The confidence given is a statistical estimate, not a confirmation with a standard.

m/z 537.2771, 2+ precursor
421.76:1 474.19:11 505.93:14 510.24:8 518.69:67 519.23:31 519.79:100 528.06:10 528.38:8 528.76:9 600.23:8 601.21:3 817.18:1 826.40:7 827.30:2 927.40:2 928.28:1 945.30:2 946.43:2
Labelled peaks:
474.19,y4+
528.06,p-H2O++
600.23,b5+
601.21,b5+ iso1
826.40,b7+
827.30,b7+ iso1
Putative IDs:
  KQDLDPETK | high, 90%
Elemental formula: C45H76N12O18
Theoretical neutral mass: 1072.5401 Da
Intensity explained: 14%
Cleavages seen: 2 of 8
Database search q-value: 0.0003
Species: Saccharomyces cerevisiae
Residues the ladder does not order: K1-D5, P6-E7, T8-K9

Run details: organism=Saccharomyces cerevisiae. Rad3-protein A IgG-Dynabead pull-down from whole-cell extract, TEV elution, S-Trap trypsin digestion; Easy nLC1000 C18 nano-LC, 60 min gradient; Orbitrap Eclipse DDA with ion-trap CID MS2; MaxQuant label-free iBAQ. The sample: material: Rad3-protein A immunoprecipitate (TFIIH) from whole-cell extract; medium: CSM minus leucine; extract: IgG pull-down, TEV elution, trypsin digest. Proteolysis was carried out with trypsin. Note that the instrument was Orbitrap Eclipse. Low-resolution MS/MS; allow 0.5 m/z on fragment masses.